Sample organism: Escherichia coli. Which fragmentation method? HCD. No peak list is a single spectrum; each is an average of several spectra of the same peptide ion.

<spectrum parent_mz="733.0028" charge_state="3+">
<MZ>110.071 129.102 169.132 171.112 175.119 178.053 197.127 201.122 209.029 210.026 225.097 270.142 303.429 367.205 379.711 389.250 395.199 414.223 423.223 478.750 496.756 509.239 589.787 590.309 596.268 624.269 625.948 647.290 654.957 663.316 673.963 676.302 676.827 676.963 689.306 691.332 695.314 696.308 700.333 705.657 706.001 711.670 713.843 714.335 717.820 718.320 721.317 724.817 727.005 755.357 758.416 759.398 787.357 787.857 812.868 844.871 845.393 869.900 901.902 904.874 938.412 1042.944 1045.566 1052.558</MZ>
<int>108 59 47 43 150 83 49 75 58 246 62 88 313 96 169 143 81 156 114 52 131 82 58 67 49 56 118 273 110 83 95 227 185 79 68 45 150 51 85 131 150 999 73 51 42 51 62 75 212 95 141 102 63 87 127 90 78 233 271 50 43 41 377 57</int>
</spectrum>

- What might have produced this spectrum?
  {"LGSHNDM[Oxidation]TFGEGTSSRDTLR": "99%"}

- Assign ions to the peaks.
  m/z 110.071: Imm-H
m/z 171.112: b2
m/z 175.119: y1
m/z 367.205: a4
m/z 389.250: y3
m/z 395.199: b4
m/z 496.756: y9(2+)
m/z 509.239: b5
m/z 589.787: y11(2+)
m/z 596.268: a6
m/z 624.269: b6
m/z 647.290: y17(3+)
m/z 663.316: y12(2+)
m/z 676.302: y18(3+)
m/z 711.670: prec-CH4SO(3+)
m/z 713.843: y13(2+)
m/z 714.335: y13(2+) iso1
m/z 727.005: prec-H2O(3+)
m/z 755.357: y14-CH4SO(2+)
m/z 787.357: y14(2+)
m/z 787.857: y14(2+) iso1
m/z 812.868: y15-CH4SO(2+)
m/z 844.871: y15(2+)
m/z 869.900: y16-CH4SO(2+)
m/z 901.902: y16(2+)
m/z 904.874: b17(2+)